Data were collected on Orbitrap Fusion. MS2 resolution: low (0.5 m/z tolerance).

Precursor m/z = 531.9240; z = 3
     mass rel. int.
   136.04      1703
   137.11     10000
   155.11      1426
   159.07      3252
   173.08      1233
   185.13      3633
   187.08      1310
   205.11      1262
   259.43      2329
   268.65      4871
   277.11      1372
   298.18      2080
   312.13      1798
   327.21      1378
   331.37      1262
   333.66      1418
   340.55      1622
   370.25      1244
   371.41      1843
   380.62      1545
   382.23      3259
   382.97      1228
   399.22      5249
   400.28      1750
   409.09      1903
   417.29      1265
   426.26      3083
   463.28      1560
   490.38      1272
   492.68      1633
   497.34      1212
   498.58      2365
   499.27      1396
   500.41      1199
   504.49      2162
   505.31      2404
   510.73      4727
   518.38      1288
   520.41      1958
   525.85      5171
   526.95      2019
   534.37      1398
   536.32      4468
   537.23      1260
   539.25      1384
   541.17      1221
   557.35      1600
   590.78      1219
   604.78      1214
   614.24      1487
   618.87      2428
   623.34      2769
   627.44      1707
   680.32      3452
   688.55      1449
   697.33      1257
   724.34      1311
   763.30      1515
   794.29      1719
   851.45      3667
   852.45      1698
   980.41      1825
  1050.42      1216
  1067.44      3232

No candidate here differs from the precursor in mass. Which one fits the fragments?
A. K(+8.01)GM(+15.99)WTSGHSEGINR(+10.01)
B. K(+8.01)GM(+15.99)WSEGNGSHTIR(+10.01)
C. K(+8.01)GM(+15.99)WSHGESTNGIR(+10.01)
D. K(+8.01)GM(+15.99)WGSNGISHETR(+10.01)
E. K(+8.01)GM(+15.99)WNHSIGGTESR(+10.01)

B, sequence K(+8.01)GM(+15.99)WSEGNGSHTIR(+10.01). b and y ions with a match: 6 for A, 20 for B, 9 for C, 7 for D and 7 for E.

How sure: 99%
Marked peaks:
m/z 399.22: y3
m/z 525.85: prec-H2O+++
m/z 268.65: y4++
m/z 536.32: y4
m/z 851.45: y8
m/z 185.13: y1
m/z 680.32: y6
m/z 382.23: y3-NH3
m/z 159.07: imm(W)
m/z 1067.44: y10
m/z 426.26: y8++
m/z 623.34: y5
m/z 298.18: y2
m/z 980.41: y9
m/z 312.13: y5++
m/z 400.28: y3 isotope
m/z 794.29: y7
m/z 627.44: y11++
m/z 852.45: y8 isotope
m/z 614.24: b5
m/z 534.37: y10++
m/z 499.27: a4
m/z 537.23: y4 isotope
m/z 1050.42: y10-NH3